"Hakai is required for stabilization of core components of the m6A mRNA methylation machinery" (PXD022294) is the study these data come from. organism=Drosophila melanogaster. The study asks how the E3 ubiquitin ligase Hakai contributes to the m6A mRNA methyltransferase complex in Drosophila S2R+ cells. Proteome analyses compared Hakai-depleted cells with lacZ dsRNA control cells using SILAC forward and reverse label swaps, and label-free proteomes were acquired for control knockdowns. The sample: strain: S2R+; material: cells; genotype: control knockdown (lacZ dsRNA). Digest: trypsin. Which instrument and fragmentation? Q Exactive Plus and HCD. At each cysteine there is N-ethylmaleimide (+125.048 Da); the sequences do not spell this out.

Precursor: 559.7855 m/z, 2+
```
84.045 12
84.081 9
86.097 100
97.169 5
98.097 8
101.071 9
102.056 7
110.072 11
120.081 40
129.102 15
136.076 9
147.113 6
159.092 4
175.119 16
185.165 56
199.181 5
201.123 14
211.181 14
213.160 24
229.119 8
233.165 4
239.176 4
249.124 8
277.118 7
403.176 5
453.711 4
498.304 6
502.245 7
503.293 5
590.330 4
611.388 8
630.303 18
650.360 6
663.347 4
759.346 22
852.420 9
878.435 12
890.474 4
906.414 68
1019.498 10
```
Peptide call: VLFEQVCR (very strong)
Modified residues: only the fixed ones
Monoisotopic mass: 1117.5590 Da
Bonds covered: 7 of 7
Species: Drosophila melanogaster
Precursor neutral mass: 1117.556 Da
Stretches of unproven order: none
Marked peaks:
| m/z | ion |
|---|---|
| 84.045 | Imm-E-H2O |
| 86.097 | Imm-L/I |
| 101.071 | Imm-Q |
| 102.056 | Imm-E |
| 120.081 | Imm-F |
| 175.119 | y1+ |
| 185.165 | a2+ |
| 213.160 | b2+ |
| 249.124 | internal-FE-CO |
| 277.118 | internal-FE |
| 403.176 | y2+ |
| 453.711 | y6++ |
| 502.245 | y3+ |
| 630.303 | y4+ |
| 759.346 | y5+ |
| 906.414 | y6+ |
| 1019.498 | y7+ |